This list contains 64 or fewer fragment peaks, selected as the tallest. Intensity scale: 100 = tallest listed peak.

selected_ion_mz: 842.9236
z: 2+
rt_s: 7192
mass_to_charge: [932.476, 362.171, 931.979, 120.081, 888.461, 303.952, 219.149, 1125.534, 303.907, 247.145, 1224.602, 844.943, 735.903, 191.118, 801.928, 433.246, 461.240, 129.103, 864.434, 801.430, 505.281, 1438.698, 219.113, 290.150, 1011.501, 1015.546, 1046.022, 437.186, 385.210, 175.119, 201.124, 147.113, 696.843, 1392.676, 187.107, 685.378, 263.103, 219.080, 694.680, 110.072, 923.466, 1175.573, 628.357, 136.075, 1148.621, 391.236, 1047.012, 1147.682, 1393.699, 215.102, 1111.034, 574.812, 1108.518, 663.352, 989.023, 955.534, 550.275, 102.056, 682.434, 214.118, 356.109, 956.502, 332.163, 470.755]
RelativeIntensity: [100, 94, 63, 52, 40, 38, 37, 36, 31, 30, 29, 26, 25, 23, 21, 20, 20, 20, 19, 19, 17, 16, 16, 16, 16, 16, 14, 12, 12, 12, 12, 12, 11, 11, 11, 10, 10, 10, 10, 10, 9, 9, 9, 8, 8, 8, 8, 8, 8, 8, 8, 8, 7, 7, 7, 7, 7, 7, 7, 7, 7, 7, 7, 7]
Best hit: VFDVVNFDMINMLK
Certainty: 99%
Competing matches: n/a
Modifications: none; Error: -2.2 ppm; Matched intensity: 37%; Bonds covered: 9 of 13; From protein: Peptidylprolyl isomerase domain and WD repeat-containing protein 1 (Ppwd1, Q8CEC6); Neutral mass: 1683.833 Da; Order not shown by the fragments: V1-F2, D8-I10, M12-L13
Assigned peaks: y1 147.113; y3 391.236; y4 505.281; y7 864.434; y8 1011.501; y9 1125.534; y10 1224.602; y12 1438.698; b2 247.145; b3 362.171; b4 461.240; y1-18 129.103; y9-17 1108.518; a2 219.149; a4 433.246; F immonium 120.081

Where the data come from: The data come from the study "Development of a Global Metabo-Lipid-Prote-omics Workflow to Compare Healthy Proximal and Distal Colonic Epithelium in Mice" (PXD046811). The biological material was derived from Mus musculus. The sample: genotype: wild type; health: healthy. The protease here was trypsin. Setup: Q Exactive HF-X, HCD.